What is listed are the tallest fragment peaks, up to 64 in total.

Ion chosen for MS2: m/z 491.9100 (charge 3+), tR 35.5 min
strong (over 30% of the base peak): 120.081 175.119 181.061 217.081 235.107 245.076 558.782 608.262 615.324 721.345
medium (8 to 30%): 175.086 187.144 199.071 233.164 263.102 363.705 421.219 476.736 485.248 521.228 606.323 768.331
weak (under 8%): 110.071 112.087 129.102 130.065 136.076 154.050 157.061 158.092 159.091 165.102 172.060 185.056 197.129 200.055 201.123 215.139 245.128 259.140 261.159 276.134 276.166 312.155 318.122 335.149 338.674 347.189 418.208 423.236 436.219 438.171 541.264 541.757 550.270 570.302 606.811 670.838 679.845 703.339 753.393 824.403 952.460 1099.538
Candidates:
1. DELFQDRFFTR - very strong, 99%
Molecular formula: C67H96N18O20; Calculated mass: 1472.7048 Da; Error: +2.3 ppm; Share of listed intensity explained: 59%; From protein: Clusterin (CLU, P10909); Position in protein: 188-198; Species: Homo sapiens; Neutral mass: 1472.708 Da; Order taken from the database: none
Ions assigned: 175.119 -> y1 +R | 276.166 -> y2 +T | 423.236 -> y3 +F | 570.302 -> y4 +F | 363.705 -> y5^2+ +R | 421.219 -> y6^2+ +D | 485.248 -> y7^2+ +Q | 558.782 -> y8^2+ +F | 615.324 -> y9^2+ +L | 679.845 -> y10^2+ +E | 245.076 -> b2 +DE | 158.092 -> y1-NH3 | 259.140 -> y2-NH3 | 824.403 -> y6-NH3 | 952.460 -> y7-NH3 | 476.736 -> y7-NH3^2+ | 1099.538 -> y8-NH3 | 550.270 -> y8-NH3^2+ | 606.323 -> y9-H2O^2+ | 606.811 -> y9-NH3^2+ | 670.838 -> y10-H2O^2+ | 217.081 -> a2 | 233.164 -> internal-LF-CO | 261.159 -> internal-LF | 276.134 -> internal-FQ | 112.087 -> immonium R-NH3 | 120.081 -> immonium F

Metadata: The material is from Homo sapiens. Sample conditions: material: urine; clinical group: healthy; extract: protein fraction (ultrafiltration retentate, digested); fraction: fraction 6; method: LC-MS/MS, Q Exactive. The spectra were recorded with HCD fragmentation.